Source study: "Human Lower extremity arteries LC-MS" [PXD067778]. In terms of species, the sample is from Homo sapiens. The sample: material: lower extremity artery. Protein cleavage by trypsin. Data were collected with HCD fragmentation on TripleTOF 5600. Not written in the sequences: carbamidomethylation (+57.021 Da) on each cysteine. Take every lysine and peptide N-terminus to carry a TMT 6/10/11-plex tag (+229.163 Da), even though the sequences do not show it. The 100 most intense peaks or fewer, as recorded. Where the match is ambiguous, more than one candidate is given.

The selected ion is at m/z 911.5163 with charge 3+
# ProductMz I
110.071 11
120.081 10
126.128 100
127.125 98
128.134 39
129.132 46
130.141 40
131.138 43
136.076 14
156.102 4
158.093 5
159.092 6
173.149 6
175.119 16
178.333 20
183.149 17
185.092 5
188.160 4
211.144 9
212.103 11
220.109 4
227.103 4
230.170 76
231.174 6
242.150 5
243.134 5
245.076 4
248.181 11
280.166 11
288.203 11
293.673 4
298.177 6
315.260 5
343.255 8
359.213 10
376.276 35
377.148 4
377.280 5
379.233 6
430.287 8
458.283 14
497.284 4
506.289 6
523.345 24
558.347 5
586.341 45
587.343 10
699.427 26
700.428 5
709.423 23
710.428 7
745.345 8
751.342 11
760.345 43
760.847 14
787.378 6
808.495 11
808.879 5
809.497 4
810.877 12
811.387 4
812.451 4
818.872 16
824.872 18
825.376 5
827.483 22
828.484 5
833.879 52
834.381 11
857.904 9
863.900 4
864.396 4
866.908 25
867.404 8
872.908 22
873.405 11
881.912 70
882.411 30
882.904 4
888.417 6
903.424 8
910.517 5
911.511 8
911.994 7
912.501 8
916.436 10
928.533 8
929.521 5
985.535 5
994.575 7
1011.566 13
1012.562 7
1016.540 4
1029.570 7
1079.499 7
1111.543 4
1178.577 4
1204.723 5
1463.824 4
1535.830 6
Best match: EVQLQTTIEGAEPISVVWFK (0.99)
PTMs: only the fixed ones; Calculated mass: 2731.5202 Da; Precursor mass error: +2.5 ppm; Species: Homo sapiens; Measured neutral mass: 2731.527 Da; Order taken from the database: I8-E12, P13-V16
What each peak is: 376.276 = y1, 523.345 = y2, 709.423 = y3, 808.495 = y4, 1204.723 = y8, 359.213 = b1, 458.283 = b2, 586.341 = b3, 699.427 = b4, 827.483 = b5, 928.533 = b6, 1029.570 = b7, 1011.566 = b7-H2O, 430.287 = a2, 558.347 = a3, 911.511 = precursor^3+, 280.166 = int PIS-H2O, 298.177 = int PIS, 120.081 = F immonium, 159.092 = W immonium, 230.170 = cleaved tag, 126.128 = tag reporter, 127.125 = tag reporter, 128.134 = tag reporter, 129.132 = tag reporter, 130.141 = tag reporter, 131.138 = tag reporter, 231.174 = cleaved tag isotope, 377.280 = y1 isotope, 587.343 = b3 isotope, 700.428 = b4 isotope, 710.428 = y3 isotope, 809.497 = y4 isotope, 828.484 = b5 isotope, 1012.562 = b7-H2O isotope